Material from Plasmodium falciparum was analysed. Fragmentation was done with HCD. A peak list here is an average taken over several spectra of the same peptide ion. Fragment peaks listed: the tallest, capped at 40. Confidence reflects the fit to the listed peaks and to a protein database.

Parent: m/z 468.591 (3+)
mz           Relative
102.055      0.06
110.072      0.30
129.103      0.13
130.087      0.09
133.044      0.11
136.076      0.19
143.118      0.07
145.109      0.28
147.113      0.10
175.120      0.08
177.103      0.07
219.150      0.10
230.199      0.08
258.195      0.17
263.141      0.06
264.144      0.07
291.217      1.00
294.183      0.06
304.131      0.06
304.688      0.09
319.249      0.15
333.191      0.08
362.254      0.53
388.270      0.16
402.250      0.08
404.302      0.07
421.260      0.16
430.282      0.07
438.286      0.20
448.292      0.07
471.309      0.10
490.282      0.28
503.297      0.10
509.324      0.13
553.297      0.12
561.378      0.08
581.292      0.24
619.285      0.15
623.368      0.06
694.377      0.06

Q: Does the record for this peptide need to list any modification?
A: Yes - an iTRAQ 4-plex tag on the N-terminus, carbamidomethylation on C3 and an iTRAQ 4-plex tag on K9.

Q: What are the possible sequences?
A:
1. [iTRAQ4plex]-LYC[Carbamidomethyl]ISNFAK[iTRAQ4plex] - 99%

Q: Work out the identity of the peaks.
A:
133.044 Imm-C(cam)
136.076 Imm-Y
145.109 whole tag
230.199 a1
258.195 b1
291.217 y1
362.254 y2
421.260 b2
509.324 y3
553.297 a3
581.292 b3
623.368 y4
694.377 b4

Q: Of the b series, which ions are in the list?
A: b1, b2, b3 and b4.

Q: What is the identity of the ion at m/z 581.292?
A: Ion: b3. m/z: 581.292. Corresponds to the first 3 residues (LYC), charge 1+.

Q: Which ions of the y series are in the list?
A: y1, y2, y3 and y4.